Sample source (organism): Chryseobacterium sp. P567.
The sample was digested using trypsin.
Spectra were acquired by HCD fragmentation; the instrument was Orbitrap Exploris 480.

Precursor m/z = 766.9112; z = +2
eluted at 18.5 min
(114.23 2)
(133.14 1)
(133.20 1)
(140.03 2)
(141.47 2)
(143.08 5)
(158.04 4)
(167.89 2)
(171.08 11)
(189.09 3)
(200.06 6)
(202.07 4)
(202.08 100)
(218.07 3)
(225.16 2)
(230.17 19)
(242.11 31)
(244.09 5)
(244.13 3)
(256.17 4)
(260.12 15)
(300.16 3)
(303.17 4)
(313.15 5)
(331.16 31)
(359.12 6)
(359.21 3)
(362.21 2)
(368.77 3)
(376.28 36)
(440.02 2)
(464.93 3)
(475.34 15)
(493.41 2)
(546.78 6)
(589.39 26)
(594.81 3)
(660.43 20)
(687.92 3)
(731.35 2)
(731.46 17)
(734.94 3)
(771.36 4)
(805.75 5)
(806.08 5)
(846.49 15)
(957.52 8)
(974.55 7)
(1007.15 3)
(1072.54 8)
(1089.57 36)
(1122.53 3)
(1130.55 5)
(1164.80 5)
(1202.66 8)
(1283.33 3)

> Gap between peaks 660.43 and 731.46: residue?
Between the peaks lies a gap of 71.03, matching alanine (A), for which the residue mass is 71.04.

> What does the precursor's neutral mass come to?
Mass (neutral) 1531.808 Da, computed as (m/z − 1.00728) × 2.

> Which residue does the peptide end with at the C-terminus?
That is lysine (K).

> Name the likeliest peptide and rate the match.
STAAIDQDAANVK[+229.1629]
Certainty: high

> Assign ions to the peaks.
143.08 (int AA) | 171.08 (b2-H2O) | 189.09 (b2) | 230.17 (whole tag) | 242.11 (b3-H2O) | 244.09 (int DQ) | 244.13 (int TAA) | 256.17 (int AAI) | 260.12 (b3) | 300.16 (int AID) | 303.17 (a4) | 313.15 (b4-H2O) | 331.16 (b4) | 359.12 (int DQD) | 376.28 (y1) | 475.34 (y2) | 589.39 (y3) | 660.43 (y4) | 731.46 (y5) | 846.49 (y6) | 957.52 (y7-NH3) | 974.55 (y7) | 1072.54 (y8-NH3) | 1089.57 (y8) | 1202.66 (y9)

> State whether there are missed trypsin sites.
Zero.

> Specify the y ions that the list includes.
y1, y2, y3, y4, y5, y6, y7, y8 and y9.